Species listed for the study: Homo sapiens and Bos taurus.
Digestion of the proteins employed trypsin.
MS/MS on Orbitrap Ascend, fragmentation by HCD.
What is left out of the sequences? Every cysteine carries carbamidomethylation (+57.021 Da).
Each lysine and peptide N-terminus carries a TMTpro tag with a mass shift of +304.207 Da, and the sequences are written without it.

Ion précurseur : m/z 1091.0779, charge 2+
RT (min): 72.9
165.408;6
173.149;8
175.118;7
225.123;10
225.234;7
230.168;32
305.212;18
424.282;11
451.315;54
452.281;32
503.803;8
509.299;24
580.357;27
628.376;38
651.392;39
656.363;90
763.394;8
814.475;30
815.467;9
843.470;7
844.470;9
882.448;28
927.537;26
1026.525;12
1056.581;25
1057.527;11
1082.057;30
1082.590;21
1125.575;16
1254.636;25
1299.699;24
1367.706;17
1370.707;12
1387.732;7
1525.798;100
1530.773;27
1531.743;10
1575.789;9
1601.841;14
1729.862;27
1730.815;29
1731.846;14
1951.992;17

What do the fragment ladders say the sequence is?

The uncharged mass of the precursor at m/z 1091.0779 (2+) is 2180.141 Da.

Take water plus a proton (19.018) as the start and read the y series from the C-terminus:
y1 451.315: +432.297 = K(+304.21)
y2 580.357: +129.042 = E
y3 651.392: +71.035 = A
y4 814.475: +163.083 = Y
Intact peptide (MH+) less the final y ion: 1366.67 = a gap, left open

Stepping through the b ions from the N-terminus, beginning from a proton (1.007):
b1 452.281: +451.274 = F with the terminal +304.21
b2 509.299: +57.018 = G
b3 656.363: +147.064 = F
b5 882.448: +226.085 = a gap that could be E + P
b(n) 1125.575: +243.127 = a gap that could be R + S
b(n) 1254.636: +129.061 = E
b(n) 1367.706: +113.070 = L/I
b(n) 1530.773: +163.067 = Y
Interval from the last b ion to the full peptide (MH+ less H2O): 632.36 = a gap, left open

Combined: FGF[gap 226.085][gap 243.127]ELYAEK. These steps give only the mass of each gap. Any L could be I.

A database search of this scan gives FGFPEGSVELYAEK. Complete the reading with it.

226.085 = PE (calculated 226.095)
243.127 = GSV (calculated 243.122)
Calculated mass 2180.165 Da; observed 2180.141 Da.

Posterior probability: 99%
Assignments: 305.212 -> intact tag, 424.282 -> a1, 451.315 -> y1, 452.281 -> b1, 509.299 -> b2, 580.357 -> y2, 628.376 -> a3, 651.392 -> y3, 656.363 -> b3, 763.394 -> y11^2, 814.475 -> y4, 882.448 -> b5, 927.537 -> y5, 1026.525 -> b7, 1056.581 -> y6, 1082.057 -> parent-H2O^2, 1082.590 -> parent-NH3^2, 1125.575 -> b8, 1254.636 -> b9, 1299.699 -> y9, 1367.706 -> b10, 1525.798 -> y11, 1530.773 -> b11, 1601.841 -> b12, 1729.862 -> y13, 1730.815 -> b13